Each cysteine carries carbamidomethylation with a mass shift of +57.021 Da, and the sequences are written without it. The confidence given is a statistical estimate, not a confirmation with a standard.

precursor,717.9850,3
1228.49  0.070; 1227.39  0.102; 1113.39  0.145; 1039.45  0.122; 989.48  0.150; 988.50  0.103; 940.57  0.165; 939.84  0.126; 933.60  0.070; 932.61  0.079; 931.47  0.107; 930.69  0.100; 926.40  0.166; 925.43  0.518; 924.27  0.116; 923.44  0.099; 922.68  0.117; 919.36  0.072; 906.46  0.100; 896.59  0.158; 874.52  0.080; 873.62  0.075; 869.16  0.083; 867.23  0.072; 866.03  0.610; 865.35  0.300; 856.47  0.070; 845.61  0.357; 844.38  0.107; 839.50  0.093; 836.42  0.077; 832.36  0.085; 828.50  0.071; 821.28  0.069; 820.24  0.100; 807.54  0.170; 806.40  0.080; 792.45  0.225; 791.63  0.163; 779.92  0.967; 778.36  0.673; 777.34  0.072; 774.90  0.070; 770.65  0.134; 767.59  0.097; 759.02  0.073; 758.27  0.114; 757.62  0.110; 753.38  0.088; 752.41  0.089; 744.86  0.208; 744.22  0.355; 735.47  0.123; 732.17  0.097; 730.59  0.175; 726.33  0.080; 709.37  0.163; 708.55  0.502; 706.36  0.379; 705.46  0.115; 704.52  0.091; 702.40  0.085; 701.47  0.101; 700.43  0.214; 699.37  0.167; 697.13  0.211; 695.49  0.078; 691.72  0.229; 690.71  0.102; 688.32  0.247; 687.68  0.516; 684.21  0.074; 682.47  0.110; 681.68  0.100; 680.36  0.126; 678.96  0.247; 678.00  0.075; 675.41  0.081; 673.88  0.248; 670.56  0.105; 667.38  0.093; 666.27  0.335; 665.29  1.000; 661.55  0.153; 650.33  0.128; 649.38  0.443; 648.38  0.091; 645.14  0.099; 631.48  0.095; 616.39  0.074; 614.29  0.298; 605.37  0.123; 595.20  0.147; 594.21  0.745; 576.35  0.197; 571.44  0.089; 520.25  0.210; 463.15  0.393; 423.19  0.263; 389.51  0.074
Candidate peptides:
  (ac)-AGHDPEKFDGMFLAMCQR | near certain
Modified residues: acetylation on the N-terminus
Monoisotopic mass: 2150.9336 Da
Backbone bonds with an ion: 10 of 17
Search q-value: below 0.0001
Observed mass: 2150.933 Da
Order not shown by the fragments: A1-D4, P5-E6, F8-D9, G10-M11, C16-Q17
Interpreted peaks:
| m/z | ion |
|---|---|
| 463.15 | y3 |
| 594.21 | y4 |
| 665.29 | y5 |
| 778.36 | y6 |
| 925.43 | y7 |
| 752.41 | y12 2+ |
| 865.35 | y14 2+ |
| 423.19 | b4 |
| 649.38 | b6 |
| 777.34 | b7 |
| 1039.45 | b9 |
| 614.29 | b11 2+ |
| 687.68 | b12 2+ |
| 744.22 | b13 2+ |
| 779.92 | b14 2+ |
| 845.61 | b15 2+ |
| 989.48 | b17 2+ |
| 856.47 | y14-H2O 2+ |
| 836.42 | b15-H2O 2+ |
| 520.25 | b5 or b9 2+ |
| 595.20 | y4 M+1 |
| 650.33 | b6 M+1 |
| 666.27 | y5 M+1 |
| 926.40 | y7 M+1 |

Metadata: The sample analysed here came from Magallana gigas. Sample conditions: material: gill mitochondria; extract: phosphoprotein-enriched mitochondrial proteins. Digested with trypsin. Low-resolution MS/MS; allow 0.5 m/z on fragment masses.